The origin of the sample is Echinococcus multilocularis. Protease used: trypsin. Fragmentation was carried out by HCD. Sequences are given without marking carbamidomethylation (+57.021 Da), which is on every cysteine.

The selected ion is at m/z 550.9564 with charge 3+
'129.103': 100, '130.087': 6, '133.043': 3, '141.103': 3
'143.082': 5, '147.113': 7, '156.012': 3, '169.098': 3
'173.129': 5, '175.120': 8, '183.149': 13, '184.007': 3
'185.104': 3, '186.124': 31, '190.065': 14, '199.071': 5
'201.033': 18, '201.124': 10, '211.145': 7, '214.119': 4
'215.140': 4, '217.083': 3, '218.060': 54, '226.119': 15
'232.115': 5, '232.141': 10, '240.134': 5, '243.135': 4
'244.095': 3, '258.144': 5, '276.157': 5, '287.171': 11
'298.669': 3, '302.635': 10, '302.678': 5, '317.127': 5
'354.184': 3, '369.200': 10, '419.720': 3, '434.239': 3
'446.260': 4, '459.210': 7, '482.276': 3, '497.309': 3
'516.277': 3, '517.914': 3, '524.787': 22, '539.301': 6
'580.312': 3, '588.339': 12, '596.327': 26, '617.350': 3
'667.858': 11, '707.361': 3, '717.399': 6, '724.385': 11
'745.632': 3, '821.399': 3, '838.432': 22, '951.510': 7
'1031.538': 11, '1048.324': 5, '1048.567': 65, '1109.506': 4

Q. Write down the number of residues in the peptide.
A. The peptide has 16 residues.

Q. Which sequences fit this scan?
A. GCVTGKPINQGGIHGR
Estimated confidence: 99%

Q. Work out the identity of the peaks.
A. immonium C(cam) at 133.043, internal-VT-CO at 173.129, y1 at 175.120, internal-PI-CO at 183.149, y3++ at 185.104, internal-GK at 186.124, a2 at 190.065, internal-VT at 201.124, internal-PI at 211.145, b2 at 218.060, y2 at 232.141, internal-VTG-H2O at 240.134, internal-VTG at 258.144, internal-TGK at 287.171, y6++ at 298.669, b3 at 317.127, y7-NH3++ at 354.184, y3 at 369.200, y8++ at 419.720, y4 at 482.276, y10-NH3++ at 516.277, y10++ at 524.787, y5 at 539.301, y11-NH3++ at 580.312, y6 at 596.327, y12++ at 617.350, y13++ at 667.858, y7-NH3 at 707.361, y14++ at 717.399, y7 at 724.385, y8-NH3 at 821.399, y8 at 838.432, y9 at 951.510, y10-NH3 at 1031.538, y10 at 1048.567